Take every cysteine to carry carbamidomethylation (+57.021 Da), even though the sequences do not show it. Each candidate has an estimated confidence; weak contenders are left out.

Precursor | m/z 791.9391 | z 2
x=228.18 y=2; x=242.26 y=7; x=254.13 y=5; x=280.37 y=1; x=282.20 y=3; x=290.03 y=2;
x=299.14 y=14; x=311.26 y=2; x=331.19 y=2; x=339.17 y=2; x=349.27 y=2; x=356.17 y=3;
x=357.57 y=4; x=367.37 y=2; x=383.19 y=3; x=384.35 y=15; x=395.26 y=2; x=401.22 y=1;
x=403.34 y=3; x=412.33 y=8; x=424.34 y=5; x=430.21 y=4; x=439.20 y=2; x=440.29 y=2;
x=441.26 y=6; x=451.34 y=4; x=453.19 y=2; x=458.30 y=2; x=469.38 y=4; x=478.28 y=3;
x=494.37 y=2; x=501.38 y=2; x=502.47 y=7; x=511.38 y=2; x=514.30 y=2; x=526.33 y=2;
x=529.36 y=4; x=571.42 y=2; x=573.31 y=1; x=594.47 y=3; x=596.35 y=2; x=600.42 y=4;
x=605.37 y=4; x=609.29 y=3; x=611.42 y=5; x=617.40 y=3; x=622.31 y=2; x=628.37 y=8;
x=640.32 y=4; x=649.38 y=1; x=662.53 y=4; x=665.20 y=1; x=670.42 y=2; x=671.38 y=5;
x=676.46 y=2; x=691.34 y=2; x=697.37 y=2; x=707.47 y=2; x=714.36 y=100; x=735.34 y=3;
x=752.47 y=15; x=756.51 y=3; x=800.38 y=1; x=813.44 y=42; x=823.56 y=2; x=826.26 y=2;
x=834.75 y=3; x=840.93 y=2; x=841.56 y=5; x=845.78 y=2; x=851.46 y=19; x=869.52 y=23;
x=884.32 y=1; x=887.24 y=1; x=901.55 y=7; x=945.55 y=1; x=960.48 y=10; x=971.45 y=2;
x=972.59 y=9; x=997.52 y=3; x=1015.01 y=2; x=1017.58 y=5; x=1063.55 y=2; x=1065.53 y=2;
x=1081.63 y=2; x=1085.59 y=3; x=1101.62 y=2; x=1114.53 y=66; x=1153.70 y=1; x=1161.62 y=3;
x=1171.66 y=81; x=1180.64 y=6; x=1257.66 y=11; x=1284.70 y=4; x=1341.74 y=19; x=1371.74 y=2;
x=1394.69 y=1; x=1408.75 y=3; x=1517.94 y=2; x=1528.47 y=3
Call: IQGIGPGFVPDVLDR, probability 0.99
Modified residues: none
Elemental formula: C72H115N19O21
Theoretical neutral mass: 1581.8515 Da
Mass error: +7.7 ppm
Intensity explained: 71%
Bonds covered: 12 of 14
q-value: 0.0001
Residues whose order the peaks leave open: I1-Q2, L13-D14
Peak identities: b2 = 242.26 | b3-NH3 = 282.20 | b3 = 299.14 | a4 = 384.35 | b4-NH3 = 395.26 | y3 = 403.34 | b4 = 412.33 | a5 = 441.26 | b5-H2O = 451.34 | b5 = 469.38 | y5-NH3 = 600.42 | b7-H2O = 605.37 | y5 = 617.40 | y13^2 = 671.38 | y6 = 714.36 | b8-H2O = 752.47 | y7 = 813.44 | a9 = 841.56 | b9-H2O = 851.46 | b9 = 869.52 | y8 = 960.48 | y9 = 1017.58 | b11 = 1081.63 | y10 = 1114.53 | y11 = 1171.66 | b12 = 1180.64 | y12 = 1284.70 | y13 = 1341.74 | b14 = 1408.75

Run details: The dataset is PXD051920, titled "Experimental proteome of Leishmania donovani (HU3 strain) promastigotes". The sample was obtained from Leishmania donovani. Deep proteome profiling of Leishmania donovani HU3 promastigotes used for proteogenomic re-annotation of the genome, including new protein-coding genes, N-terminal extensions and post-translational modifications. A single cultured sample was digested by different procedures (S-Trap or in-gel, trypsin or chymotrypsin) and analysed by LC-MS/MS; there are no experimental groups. Sample conditions: strain: HU3; material: promastigote cells; time: mid-logarithmic growth phase; medium: RPMI with 10% fetal bovine serum and hemin. Digested with trypsin. Acquisition was done on LTQ Orbitrap Velos. Fragment masses are of low resolution, good to about 0.5 m/z.